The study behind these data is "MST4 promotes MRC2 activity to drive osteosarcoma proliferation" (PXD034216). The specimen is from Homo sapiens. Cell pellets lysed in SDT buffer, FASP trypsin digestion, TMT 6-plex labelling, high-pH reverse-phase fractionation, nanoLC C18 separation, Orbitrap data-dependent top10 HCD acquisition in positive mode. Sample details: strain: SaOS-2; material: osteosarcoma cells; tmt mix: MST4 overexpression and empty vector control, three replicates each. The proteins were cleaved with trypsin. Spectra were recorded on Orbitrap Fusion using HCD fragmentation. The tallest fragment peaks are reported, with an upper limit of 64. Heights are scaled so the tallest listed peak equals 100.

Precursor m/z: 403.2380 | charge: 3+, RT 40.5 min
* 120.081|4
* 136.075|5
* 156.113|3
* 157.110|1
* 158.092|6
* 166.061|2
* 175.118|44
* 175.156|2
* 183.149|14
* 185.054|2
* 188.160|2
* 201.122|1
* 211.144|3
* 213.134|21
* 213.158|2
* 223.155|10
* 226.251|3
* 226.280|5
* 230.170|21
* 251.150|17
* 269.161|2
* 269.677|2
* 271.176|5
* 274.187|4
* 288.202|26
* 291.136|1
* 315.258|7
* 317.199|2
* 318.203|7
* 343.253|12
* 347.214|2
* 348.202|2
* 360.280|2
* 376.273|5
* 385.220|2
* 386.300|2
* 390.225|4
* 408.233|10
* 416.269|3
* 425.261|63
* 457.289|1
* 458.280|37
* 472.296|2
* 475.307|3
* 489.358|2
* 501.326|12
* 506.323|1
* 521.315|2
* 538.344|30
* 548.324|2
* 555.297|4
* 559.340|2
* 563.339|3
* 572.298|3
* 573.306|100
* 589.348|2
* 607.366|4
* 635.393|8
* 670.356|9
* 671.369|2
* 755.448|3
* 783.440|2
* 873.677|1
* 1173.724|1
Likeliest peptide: (+229.16)-LDDPLHLR, probability 0.99
Modifications: a TMT 6/10/11-plex tag on the N-terminus | Chemical formula: C51[13C]4H91N14[15N]O15 | Monoisotopic mass: 1206.6924 Da | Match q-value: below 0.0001 | Species: Homo sapiens | Precursor neutral mass: 1206.692 Da
Ions assigned: 573.306 b3 | 425.261 y3 | 175.118 y1 | 458.280 b2 | 538.344 y4 | 288.202 y2 | 230.170 intact tag | 213.134 y3²⁺ | 251.150 internal LH | 183.149 internal PL-CO | 343.253 b1 | 408.233 y3-NH3 | 223.155 internal LH-CO | 670.356 b4 | 635.393 y5 | 315.258 a1 | 318.203 y5²⁺ | 158.092 y1-NH3 | 271.176 y2-NH3 | 555.297 b3-H2O | 211.144 internal PL | 755.448 a5 | 269.677 y4²⁺ | 783.440 b5 | 521.315 y4-NH3 | 348.202 internal PLH